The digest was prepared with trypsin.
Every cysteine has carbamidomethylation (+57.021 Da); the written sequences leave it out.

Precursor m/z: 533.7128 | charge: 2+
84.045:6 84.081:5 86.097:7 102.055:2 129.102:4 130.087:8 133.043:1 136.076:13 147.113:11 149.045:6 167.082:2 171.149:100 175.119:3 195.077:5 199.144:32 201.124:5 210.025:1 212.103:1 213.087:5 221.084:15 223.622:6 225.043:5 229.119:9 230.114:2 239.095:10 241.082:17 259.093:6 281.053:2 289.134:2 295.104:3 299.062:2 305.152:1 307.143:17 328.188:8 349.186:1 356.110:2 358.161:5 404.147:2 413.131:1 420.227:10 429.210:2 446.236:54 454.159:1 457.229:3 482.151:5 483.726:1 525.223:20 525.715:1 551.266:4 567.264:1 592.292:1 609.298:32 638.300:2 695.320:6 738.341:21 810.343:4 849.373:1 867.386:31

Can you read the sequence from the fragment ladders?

Precursor m/z = 533.7128, charge = 2+, neutral mass = 1065.411 Da.

We read the y series from the C-terminus, starting from water plus a proton (19.018):
y1 147.113: +128.095 = K
y2 307.143: +160.030 = C(+57.02)
y3 420.227: +113.084 = L/I
y4 567.264: +147.037 = M(+15.99)
The last y ion falls 499.15 short of MH+, which corresponds to a gap (residues unknown)

The b ions, taken from the N-terminus, build up from a proton (1.007):
b 241.082: +240.075 = a gap (residues unknown)
b 356.110: +115.028 = D
b 413.131: +57.021 = G

The complement of y 567.264 lies 87.03 from b 413.131: S

Combined: <gap 240.075>DGSM(ox)LCK. These steps give only the mass of each gap. L is written for L/I.

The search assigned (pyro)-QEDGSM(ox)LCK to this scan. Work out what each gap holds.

240.075 Da is (pyro)-QE, whose residues add up to 240.075.
Its calculated mass is 1065.411 Da, and the precursor gives 1065.411.

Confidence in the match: 0.99
Annotation:
84.045	a1
84.081	immonium K-NH3
86.097	immonium L/I
102.055	immonium E
129.102	y1-H2O
130.087	y1-NH3
133.043	immonium C(cam)
147.113	y1
213.087	a2
241.082	b2
289.134	y2-H2O
307.143	y2
356.110	b3
413.131	b4
420.227	y3
482.151	b5-H2O
567.264	y4
Looks chimeric with: VVEEYPSSR [z=2] - y1 175.119, b2 199.144, b3 328.188, y3 349.186, y4 446.236, b4 457.229, y5 609.298, y6 738.341, y7 867.386